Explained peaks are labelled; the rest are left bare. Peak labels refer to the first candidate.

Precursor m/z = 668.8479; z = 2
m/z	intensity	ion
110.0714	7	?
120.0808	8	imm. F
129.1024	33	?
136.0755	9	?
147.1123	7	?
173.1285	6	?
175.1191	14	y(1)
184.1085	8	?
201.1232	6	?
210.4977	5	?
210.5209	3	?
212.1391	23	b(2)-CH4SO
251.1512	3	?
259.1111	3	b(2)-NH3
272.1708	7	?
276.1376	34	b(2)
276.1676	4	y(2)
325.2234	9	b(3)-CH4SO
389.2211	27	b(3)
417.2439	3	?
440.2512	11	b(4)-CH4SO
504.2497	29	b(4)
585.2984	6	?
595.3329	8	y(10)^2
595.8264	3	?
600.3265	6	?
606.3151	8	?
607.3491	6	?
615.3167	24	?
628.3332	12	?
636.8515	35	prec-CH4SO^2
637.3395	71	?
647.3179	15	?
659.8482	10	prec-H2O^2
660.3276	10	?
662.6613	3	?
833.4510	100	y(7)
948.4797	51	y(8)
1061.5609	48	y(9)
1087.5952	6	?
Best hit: M(+15.99)KIDPEAFITR
ID confidence: almost certain
PTMs: oxidation on M1
Chemical formula: C59H97N15O18S
Bonds covered: 6 of 10
Species: Homo sapiens
Observed mass: 1335.681 Da
Residues whose order the peaks leave open: P5-I9

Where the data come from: The sample analysed here came from Homo sapiens. Sample details: material: cultured breast cancer cells. Enzyme: trypsin. Frag. method: HCD.